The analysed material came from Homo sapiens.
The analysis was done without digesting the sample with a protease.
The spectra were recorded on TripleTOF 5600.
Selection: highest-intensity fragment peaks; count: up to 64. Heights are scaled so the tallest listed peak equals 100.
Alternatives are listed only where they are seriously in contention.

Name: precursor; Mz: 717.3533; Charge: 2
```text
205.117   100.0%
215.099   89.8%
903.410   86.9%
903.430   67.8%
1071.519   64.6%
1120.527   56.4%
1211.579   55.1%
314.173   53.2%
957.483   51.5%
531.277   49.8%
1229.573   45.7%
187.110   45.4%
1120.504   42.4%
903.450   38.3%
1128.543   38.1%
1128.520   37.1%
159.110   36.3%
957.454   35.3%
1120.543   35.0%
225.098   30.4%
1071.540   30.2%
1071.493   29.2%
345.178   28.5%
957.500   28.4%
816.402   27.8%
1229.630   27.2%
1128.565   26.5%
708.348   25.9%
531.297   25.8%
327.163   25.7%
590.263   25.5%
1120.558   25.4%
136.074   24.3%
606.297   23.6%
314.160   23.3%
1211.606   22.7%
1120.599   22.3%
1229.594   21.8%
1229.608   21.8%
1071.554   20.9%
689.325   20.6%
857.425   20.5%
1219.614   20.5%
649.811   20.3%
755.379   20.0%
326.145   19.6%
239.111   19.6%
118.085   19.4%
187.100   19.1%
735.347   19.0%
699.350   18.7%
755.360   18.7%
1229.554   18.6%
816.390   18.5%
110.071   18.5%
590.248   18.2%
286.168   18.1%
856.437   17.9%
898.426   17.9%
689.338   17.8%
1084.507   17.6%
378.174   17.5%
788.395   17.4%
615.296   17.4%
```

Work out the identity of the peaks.
  118.085 y1+ +V
  205.117 y2+ +S
  531.277 y6+
  755.360 y8+ +HS
  378.174 y8++
  856.437 y9+ +T
  957.454 y10+ +T
  1120.527 y11+ +Y
  1219.614 y12+ +V
  215.099 b2+ +VD
  314.173 b3+ +V
  816.390 b7+
  903.430 b8+ +S
  1071.519 b10+ +PA
  1128.543 b11+ +G
  1229.573 b12+ +T
  615.296 b12++
  345.178 y4-H2O+
  1211.579 b12-H2O+
  606.297 b12-H2O++
  649.811 b13-H2O++
  187.110 a2+
  286.168 a3+
  788.395 a7+
  708.348 prec-H2O++
  225.098 int(HS)
  239.111 int(TH)
  326.145 int(THS)
  327.163 int(PAGT)
  110.071 H immonium
  136.074 Y immonium

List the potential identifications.
VDVYTTHSPAGTSV
Estimated confidence: 99%

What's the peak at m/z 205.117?
Identity of m/z 205.117: y2+ - the last 2 residues (SV), charge 1+.

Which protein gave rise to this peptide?
Lysosomal acid lipase/cholesteryl ester hydrolase (LIPA, P38571), residues 277 to 290.